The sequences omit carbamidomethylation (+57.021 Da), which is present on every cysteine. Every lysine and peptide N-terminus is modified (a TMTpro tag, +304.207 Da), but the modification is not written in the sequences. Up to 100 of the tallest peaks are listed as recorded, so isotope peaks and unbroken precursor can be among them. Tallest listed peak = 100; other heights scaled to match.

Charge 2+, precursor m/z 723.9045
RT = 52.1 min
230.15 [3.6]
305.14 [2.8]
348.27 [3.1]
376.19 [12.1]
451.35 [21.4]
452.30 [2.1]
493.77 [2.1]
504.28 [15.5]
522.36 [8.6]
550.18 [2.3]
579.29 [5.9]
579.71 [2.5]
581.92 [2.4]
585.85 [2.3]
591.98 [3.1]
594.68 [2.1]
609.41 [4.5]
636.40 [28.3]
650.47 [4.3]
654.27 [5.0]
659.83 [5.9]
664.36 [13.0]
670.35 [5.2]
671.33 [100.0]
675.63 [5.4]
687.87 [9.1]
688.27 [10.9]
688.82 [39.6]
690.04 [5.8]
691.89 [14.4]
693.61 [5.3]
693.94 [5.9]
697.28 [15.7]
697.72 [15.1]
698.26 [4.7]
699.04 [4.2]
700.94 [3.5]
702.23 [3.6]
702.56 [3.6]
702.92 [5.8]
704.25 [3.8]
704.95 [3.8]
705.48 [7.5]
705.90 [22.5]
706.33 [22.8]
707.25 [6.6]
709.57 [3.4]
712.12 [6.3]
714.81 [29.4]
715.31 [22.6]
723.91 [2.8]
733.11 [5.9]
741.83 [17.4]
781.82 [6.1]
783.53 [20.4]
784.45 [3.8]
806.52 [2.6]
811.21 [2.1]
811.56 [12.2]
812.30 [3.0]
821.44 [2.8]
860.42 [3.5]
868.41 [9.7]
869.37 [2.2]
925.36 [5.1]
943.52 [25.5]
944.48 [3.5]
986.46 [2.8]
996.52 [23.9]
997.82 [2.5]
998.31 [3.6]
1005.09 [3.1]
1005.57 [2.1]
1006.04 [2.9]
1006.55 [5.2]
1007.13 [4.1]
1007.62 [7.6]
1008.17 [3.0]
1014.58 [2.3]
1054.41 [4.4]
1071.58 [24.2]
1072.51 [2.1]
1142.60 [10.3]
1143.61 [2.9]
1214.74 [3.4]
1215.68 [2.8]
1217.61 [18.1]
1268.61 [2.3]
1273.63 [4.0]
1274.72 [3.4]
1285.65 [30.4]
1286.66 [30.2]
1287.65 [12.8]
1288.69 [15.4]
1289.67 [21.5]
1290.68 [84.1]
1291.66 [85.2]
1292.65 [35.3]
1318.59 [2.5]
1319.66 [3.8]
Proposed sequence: AQCFGGAK - 99%
Mods: only the fixed ones
Theoretical neutral mass: 1445.7946 Da
Precursor mass error: -0.1 ppm
Matched intensity: 23%
Backbone bonds with an ion: 7 of 7
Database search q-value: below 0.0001
Taxon: Streptomyces formicae
Precursor neutral mass: 1445.794 Da
Order not fixed by the main ion series: none
Marked peaks: prec-H2O²⁺ (714.81), y4 or a3 (636.40), y6 (943.52), y7 (1071.58), b7 (996.52), y1 (451.35), y5 (783.53), b2 (504.28), b3 (664.36), b4 (811.56), b1 (376.19), b5 (868.41), y2 (522.36), y5 isotope (784.45), y6 isotope (944.48), a1 (348.27), b5 isotope (869.37), y1 isotope (452.30), y7 isotope (1072.51)

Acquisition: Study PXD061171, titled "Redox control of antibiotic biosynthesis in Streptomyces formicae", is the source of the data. Species of origin: Streptomyces formicae. Sample details: material: whole-cell biomass; medium: SFM agar; time: 5 days growth. Digestion: trypsin. Fragmentation by CID; spectra measured on Orbitrap Eclipse. Fragment m/z values are accurate only to about 0.5.